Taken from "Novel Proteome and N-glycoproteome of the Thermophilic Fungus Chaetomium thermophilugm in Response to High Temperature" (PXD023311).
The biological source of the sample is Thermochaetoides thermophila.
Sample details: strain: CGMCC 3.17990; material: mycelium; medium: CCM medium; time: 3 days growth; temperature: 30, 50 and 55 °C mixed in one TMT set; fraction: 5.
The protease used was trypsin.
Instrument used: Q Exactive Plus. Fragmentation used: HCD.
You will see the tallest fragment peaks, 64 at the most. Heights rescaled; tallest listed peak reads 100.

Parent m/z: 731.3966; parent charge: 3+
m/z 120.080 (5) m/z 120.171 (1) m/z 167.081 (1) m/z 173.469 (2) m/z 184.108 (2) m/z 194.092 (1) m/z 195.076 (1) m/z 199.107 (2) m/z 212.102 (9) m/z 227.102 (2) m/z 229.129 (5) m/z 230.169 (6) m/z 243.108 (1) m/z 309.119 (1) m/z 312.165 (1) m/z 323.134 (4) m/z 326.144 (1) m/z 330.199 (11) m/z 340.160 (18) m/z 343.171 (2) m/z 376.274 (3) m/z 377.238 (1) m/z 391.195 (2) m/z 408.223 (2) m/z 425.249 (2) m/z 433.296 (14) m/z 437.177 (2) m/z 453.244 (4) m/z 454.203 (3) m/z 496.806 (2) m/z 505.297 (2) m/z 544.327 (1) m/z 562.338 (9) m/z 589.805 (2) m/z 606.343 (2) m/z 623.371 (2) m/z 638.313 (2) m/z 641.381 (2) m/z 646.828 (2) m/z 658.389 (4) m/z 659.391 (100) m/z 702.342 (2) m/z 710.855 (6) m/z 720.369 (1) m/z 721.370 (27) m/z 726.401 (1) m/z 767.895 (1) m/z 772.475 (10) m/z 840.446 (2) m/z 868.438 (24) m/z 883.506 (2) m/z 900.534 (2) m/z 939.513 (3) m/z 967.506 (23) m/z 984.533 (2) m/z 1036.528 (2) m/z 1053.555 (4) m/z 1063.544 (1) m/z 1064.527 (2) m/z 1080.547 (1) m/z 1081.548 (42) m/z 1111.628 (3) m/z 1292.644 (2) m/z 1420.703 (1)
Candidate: [TMT6plex]-FGATDFVNPNQLPEGK[TMT6plex]
Posterior probability: 0.99
PTMs: a TMT 6/10/11-plex tag on the N-terminus and a TMT 6/10/11-plex tag on K16
Calculated mass: 2191.1679 Da
Precursor error: +0.0 ppm
Share of listed intensity explained: 86%
Cleavages seen: 13 of 15
Measured neutral mass: 2191.168 Da
Ion assignments: 120.080 is imm. F, 184.108 is internal NP-CO, 199.107 is internal PE-CO, 212.102 is internal NP, 227.102 is internal PE, 230.169 is intact tag, 243.108 is internal NQ, 326.144 is internal NPN, 330.199 is y4++, 340.160 is internal PNQ, 376.274 is y1, 377.238 is b1, 433.296 is y2, 453.244 is internal PNQL, 454.203 is internal NPNQ, 505.297 is b3, 544.327 is y3-H2O, 562.338 is y3, 606.343 is b4, 641.381 is y4-H2O, 659.391 is y4, 721.370 is b5, 772.475 is y5, 840.446 is a6, 868.438 is b6, 883.506 is y6-NH3, 900.534 is y6, 939.513 is a7, 967.506 is b7, 1053.555 is a8, 1063.544 is b8-H2O, 1064.527 is b8-NH3, 1081.548 is b8, 1111.628 is y8, 1292.644 is b10, 1420.703 is b11